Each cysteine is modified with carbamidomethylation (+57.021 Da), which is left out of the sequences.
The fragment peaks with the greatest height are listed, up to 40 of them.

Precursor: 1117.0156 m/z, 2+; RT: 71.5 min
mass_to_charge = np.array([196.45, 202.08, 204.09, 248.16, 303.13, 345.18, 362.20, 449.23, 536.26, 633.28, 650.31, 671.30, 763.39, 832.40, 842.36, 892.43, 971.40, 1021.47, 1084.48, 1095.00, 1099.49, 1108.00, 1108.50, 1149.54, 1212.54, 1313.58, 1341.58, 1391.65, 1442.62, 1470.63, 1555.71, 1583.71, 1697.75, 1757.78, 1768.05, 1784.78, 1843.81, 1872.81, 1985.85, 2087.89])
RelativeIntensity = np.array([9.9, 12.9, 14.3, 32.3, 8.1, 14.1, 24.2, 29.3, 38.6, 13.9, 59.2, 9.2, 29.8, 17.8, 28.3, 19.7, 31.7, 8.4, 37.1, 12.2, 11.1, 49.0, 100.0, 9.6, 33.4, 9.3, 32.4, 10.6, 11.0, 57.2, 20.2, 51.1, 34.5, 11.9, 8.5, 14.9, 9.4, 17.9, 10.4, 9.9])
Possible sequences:
1. (-17.03)-QTQTERDELQEEINSSNTK (0.99)
PTMs: cyclisation to pyroglutamate on the N-terminus
Error: +1.1 ppm
Matched intensity: 87%
Backbone bonds with an ion: 11 of 18
Protein's organism: Sparus aurata
Measured neutral mass: 2232.017 Da
Ion assignments: 202.08 internal-NS; 248.16 y2; 303.13 internal-SNT; 345.18 y3-NH3; 362.20 y3; 449.23 y4; 536.26 y5; 633.28 y6-NH3; 650.31 y6; 671.30 b11(2+); 763.39 y7; 842.36 b7; 892.43 y8; 971.40 b8; 1021.47 y9; 1084.48 b9; 1108.00 parent-H2O(2+); 1108.50 parent-NH3(2+); 1149.54 y10; 1212.54 b10; 1313.58 a11; 1341.58 b11; 1391.65 y12; 1442.62 a12; 1470.63 b12; 1555.71 a13; 1583.71 b13; 1697.75 b14; 1784.78 b15; 1985.85 b17

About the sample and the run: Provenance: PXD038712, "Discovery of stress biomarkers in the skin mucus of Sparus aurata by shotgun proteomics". The sample material stems from Sparus aurata. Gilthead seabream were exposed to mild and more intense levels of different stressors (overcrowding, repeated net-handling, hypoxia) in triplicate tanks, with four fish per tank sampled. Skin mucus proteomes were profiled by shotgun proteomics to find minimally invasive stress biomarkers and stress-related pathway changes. Sample conditions: material: skin mucus; treatment: hypoxia. Peptides were produced with trypsin as the protease. The instrument was Q Exactive.